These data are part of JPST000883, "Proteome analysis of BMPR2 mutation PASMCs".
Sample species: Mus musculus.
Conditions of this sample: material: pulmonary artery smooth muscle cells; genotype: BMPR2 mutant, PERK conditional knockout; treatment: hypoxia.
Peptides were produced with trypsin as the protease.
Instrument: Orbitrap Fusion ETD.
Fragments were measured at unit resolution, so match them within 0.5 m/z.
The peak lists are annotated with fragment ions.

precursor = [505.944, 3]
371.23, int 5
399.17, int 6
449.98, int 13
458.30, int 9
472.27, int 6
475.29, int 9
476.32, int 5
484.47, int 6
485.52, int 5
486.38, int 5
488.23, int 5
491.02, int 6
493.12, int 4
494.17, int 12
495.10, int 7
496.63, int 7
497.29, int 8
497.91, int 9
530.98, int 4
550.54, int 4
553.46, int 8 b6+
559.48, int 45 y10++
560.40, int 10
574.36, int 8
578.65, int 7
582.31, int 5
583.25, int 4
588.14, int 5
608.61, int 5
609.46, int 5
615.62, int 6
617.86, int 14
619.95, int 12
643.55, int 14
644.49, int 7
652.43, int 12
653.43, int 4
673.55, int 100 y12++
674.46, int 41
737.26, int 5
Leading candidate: AVDIPGLKADTPYR
Probability correct: 0.90
Other candidates: none found
Formula: C68H110N18O21 | Theoretical neutral mass: 1514.8093 Da | Share of listed intensity explained: 34% | Backbone bonds with an ion: 3 of 13 | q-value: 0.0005 | Stretches of unproven order: A1-V2, D3-I4, P5-G6, L7-R14